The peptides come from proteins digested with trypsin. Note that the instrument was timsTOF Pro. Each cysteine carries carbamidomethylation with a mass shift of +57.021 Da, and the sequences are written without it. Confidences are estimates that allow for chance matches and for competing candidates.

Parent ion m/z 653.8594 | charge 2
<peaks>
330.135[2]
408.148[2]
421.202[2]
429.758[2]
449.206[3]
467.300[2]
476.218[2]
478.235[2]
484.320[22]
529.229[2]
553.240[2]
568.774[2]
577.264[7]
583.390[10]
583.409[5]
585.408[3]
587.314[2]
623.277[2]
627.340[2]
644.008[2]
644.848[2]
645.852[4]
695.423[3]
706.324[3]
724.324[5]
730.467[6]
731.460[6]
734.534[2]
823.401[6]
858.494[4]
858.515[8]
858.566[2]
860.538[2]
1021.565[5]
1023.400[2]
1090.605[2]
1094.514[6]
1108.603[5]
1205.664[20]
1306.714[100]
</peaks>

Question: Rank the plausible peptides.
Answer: TPSYQFVPIRV
Confidence: 99%

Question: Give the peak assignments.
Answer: 429.758 y7++, 449.206 b4, 467.300 y4-NH3, 484.320 y4, 577.264 b5, 583.390 y5, 623.277 int(PSYQF), 644.848 parent-H2O++, 706.324 b6-H2O, 724.324 b6, 730.467 y6, 823.401 b7, 858.515 y7, 1021.565 y8, 1090.605 y9-H2O, 1108.603 y9, 1205.664 y10, 1306.714 parent

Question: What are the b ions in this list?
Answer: b4, b5, b6 and b7.